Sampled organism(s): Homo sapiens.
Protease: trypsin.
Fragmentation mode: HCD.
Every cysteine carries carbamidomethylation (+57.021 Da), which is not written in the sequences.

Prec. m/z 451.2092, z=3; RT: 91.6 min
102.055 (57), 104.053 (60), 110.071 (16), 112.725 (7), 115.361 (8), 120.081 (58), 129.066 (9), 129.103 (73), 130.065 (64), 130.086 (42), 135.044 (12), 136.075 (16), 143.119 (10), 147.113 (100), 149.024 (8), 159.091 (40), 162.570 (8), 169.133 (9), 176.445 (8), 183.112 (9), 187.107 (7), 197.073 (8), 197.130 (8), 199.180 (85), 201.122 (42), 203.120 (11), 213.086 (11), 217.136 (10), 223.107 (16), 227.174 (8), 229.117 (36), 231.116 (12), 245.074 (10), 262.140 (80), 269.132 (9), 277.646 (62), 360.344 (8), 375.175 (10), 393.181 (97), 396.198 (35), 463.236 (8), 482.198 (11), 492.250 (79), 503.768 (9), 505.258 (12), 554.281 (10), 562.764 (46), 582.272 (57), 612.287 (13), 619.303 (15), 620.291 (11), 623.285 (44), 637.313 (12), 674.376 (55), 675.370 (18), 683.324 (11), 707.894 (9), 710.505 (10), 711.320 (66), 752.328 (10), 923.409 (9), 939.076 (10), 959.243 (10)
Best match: EQRWEMVMDK (secure)
Modifications: none; Chemical formula: C57H90N16O18S2; Intensity explained: 47%; Bond coverage: 6 of 9; Protein match: StAR-related lipid transfer protein 7, mitochondrial (STARD7, Q9NQZ5); Protein positions: 138-147; Organism: Homo sapiens; Precursor neutral mass: 1350.606 Da; Stretches of unproven order: E1-W4
Peak assignments:
y1: 147.113
y2: 262.140
y3: 393.181
y4: 492.250
y5: 623.285
y6: 752.328
y1-H2O: 129.103
y1-NH3: 130.086
b3-H2O: 396.198
b5-H2O: 711.320
a1: 102.055
internal-MV-CO: 203.120
internal-MV: 231.116
imm. M: 104.053
imm. W: 159.091